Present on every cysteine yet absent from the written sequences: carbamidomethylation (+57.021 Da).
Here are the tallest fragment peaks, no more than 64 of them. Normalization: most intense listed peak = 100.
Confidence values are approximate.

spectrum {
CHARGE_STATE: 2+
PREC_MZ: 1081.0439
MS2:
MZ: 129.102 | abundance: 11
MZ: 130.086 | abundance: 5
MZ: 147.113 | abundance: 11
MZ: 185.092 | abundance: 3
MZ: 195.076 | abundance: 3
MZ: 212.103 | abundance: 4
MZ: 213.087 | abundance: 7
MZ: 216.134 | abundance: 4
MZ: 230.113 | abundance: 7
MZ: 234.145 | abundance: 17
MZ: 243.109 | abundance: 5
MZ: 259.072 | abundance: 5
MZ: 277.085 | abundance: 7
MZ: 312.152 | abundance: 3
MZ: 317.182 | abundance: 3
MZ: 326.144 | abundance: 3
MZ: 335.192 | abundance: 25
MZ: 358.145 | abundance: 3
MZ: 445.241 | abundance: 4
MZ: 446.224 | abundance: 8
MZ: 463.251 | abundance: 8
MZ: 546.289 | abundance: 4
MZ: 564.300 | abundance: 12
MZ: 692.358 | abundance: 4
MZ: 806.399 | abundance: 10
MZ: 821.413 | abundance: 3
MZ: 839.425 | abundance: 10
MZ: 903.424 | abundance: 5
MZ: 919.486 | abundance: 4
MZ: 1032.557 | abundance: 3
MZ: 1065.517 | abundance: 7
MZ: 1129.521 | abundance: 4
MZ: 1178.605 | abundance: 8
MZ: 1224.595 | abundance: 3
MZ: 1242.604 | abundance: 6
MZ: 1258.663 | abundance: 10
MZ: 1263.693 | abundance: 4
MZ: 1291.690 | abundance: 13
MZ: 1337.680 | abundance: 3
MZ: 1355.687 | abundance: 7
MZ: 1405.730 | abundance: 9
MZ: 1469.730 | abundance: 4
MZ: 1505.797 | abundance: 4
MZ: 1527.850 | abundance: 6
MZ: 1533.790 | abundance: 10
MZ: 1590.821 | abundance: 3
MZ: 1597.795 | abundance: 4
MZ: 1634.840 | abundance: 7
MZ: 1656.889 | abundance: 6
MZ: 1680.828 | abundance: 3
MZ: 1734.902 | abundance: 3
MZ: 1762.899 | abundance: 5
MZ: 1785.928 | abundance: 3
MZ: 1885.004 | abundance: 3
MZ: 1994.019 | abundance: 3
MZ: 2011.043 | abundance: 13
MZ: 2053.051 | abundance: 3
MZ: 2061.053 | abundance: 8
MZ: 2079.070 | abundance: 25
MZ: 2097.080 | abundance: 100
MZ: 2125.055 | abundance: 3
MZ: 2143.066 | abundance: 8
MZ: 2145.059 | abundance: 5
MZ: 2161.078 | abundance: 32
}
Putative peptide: EM[Oxidation]VEELRPEIINQTQTSK
Probability correct: 0.99
Alternative assignments: none close
Mods: oxidation on M2 | Chemical formula: C90H153N25O34S | Precursor error: -0.0 ppm | Intensity explained: 59% | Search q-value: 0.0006 | From protein: Small ribosomal subunit protein RACK1 (LOC118272196, A0A2H1WAA4) | Position in protein: 265-282 | Species: Spodoptera frugiperda | Neutral mass: 2160.073 Da | Order taken from the database: E1-M2, L6-R7, P8-E9
Explained peaks: 129.102 -> y1-18, 130.086 -> y1-17, 147.113 -> y1, 213.087 -> b2-64, 216.134 -> y2-18, 234.145 -> y2, 259.072 -> b2-18, 277.085 -> b2, 317.182 -> y3-18, 335.192 -> y3, 358.145 -> b3-18, 445.241 -> y4-18, 446.224 -> y4-17, 463.251 -> y4, 546.289 -> y5-18, 564.300 -> y5, 692.358 -> y6, 806.399 -> y7, 839.425 -> b7-64, 903.424 -> b7, 919.486 -> y8, 1065.517 -> b9-64, 1129.521 -> b9, 1178.605 -> b10-64, 1224.595 -> b10-18, 1242.604 -> b10, 1258.663 -> y11, 1291.690 -> b11-64, 1337.680 -> b11-18, 1355.687 -> b11, 1405.730 -> b12-64, 1469.730 -> b12, 1527.850 -> y13, 1533.790 -> b13-64, 1597.795 -> b13, 1634.840 -> b14-64, 1656.889 -> y14, 1680.828 -> b14-18, 1762.899 -> b15-64, 1785.928 -> y15, 1885.004 -> y16, 2161.078 -> precursor

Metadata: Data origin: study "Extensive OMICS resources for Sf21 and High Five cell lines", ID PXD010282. Species in the dataset: Spodoptera frugiperda and Trichoplusia ni. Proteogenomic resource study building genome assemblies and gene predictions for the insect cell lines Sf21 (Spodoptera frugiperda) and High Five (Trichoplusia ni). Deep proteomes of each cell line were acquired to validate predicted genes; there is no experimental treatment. Conditions of this sample: strain: Sf21; material: cells; extract: tryptic peptides, high pH reversed-phase prefractionated; method: MaxQuant Andromeda peak list, HCD FTMS. The proteins had been digested by trypsin. Charge deconvolution was applied to those fragments whose charge was readable.